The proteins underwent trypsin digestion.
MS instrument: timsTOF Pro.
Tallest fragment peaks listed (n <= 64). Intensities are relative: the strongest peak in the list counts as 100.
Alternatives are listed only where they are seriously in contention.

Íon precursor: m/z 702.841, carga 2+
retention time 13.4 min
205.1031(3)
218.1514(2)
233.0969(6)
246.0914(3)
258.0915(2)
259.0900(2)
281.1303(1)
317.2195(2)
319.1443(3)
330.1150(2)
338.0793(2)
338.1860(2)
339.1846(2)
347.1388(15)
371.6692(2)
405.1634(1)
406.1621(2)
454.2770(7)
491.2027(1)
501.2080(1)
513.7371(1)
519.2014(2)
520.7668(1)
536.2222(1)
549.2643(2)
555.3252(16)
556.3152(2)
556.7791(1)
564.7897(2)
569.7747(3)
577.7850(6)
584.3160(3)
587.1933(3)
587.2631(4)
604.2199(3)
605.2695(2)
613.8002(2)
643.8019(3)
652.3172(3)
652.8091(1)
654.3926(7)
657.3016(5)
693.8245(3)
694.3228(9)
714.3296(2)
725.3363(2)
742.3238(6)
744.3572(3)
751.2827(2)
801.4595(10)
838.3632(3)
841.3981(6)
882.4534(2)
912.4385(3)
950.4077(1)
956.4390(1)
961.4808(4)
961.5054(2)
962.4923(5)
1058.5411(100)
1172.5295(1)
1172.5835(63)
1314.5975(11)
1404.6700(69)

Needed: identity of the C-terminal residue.
Lysine, K.

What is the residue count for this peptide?
Number of residues: 12.

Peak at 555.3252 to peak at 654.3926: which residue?
gap=99.0674; residue=valine (V); residue mass=99.0684

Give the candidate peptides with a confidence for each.
TMNPC[+57.0215]FVTHVAK - near certain, 99%

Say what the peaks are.
mz,ion
1058.5411,y9
1404.6700,p
1172.5835,y10
555.3252,y5
347.1388,b3
801.4595,y7
694.3228,p-NH3²⁺
654.3926,y6
454.2770,y4
577.7850,y10-H2O²⁺
233.0969,b2
962.4923,y8 isotope
961.4808,y8
246.0914,int. MN
604.2199,b5
319.1443,a3
693.8245,p-H2O²⁺
205.1031,a2
643.8019,y11-NH3²⁺
587.1933,b5-NH3
652.3172,y11²⁺
751.2827,b6
258.0915,int. PC[+57.0215]
218.1514,y2
317.2195,y3
519.2014,int. NPC[+57.0215]F
330.1150,b3-NH3
520.7668,y9-H2O²⁺
536.2222,b9-NH3²⁺